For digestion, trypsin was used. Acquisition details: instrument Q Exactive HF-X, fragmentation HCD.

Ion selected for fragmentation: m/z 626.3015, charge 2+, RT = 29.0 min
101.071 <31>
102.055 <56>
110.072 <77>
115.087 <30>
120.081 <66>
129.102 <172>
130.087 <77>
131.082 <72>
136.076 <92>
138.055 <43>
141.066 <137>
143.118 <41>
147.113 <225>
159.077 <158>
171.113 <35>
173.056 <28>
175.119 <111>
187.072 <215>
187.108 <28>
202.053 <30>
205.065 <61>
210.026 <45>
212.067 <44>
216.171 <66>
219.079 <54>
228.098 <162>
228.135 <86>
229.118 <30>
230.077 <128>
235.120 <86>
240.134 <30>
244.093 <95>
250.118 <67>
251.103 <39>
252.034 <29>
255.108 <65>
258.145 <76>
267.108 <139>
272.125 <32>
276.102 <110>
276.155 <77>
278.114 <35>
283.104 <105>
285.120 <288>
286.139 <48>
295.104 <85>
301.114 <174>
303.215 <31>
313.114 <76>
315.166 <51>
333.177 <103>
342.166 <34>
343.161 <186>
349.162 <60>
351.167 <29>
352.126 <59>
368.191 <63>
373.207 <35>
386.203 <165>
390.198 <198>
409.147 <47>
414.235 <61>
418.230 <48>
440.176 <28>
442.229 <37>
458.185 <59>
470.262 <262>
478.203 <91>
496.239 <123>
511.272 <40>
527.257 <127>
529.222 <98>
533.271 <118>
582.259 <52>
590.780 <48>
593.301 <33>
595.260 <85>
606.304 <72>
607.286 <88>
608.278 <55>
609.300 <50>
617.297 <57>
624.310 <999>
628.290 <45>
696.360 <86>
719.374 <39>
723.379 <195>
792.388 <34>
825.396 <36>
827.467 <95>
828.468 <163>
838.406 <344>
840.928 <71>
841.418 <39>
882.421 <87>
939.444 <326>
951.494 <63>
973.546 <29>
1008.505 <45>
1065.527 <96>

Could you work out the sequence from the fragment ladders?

Precursor m/z = 626.3015, charge = 2+, neutral mass = 1250.588 Da.

Reading from the C-terminal end, the y series starts at water plus a proton (19.018):
y1 147.113: +128.095 = K
y2 276.155: +129.042 = E
y3 390.198: +114.043 = N
y4 527.257: +137.059 = H
y5 624.310: +97.053 = P
y6 723.379: +99.069 = V
y7 838.406: +115.027 = D
y8 951.494: +113.088 = L/I
y9 1008.505: +57.011 = G
y10 1065.527: +57.022 = G
From the end of the y ladder to the whole peptide (MH+): 186.07 = a gap that may be W, or A + D, or E + G (this step gives no order)

Starting from a proton (1.007), the b series reads from the N-terminus:
b? 187.072: +186.065 = a gap that may be W, or A + D, or E + G (this step gives no order)
b? 244.093: +57.021 = G
b? 301.114: +57.021 = G
b? 529.222: +228.108 = a gap that may be D + L/I, or E + V, or M + P (this step gives no order)
b? 628.290: +99.068 = V

The steps fix <186.065>GGLDVPHNEK, where a mass stands for residues that they leave open. L = Leu or Ile.

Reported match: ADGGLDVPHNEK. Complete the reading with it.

186.065 = AD (calculated 186.064)
The peptide's calculated mass is 1250.589 Da.

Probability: 99%
Marked peaks: y1 at 147.113; y2 at 276.155; y3 at 390.198; y4 at 527.257; y5 at 624.310; y6 at 723.379; y7 at 838.406; y8 at 951.494; y9 at 1008.505; y10 at 1065.527; y10²⁺ at 533.271; y11²⁺ at 590.780; b2 at 187.072; b3 at 244.093; b4 at 301.114; b6 at 529.222; b7 at 628.290; y1-H2O at 129.102; y1-NH3 at 130.087; y2-H2O at 258.145; y5-H2O at 606.304; y5-NH3 at 607.286; b4-H2O at 283.104; a2 at 159.077; precursor-H2O²⁺ at 617.297; int(GL-CO) at 143.118; int(GL) at 171.113; int(DG) at 173.056; int(GGL) at 228.135; int(LD) at 229.118; int(DGG) at 230.077; int(PH) at 235.120; int(GLD) at 286.139; int(DGGL) at 343.161; int(PHN) at 349.162; int(PHNE) at 478.203; imm E at 102.055; imm H at 110.072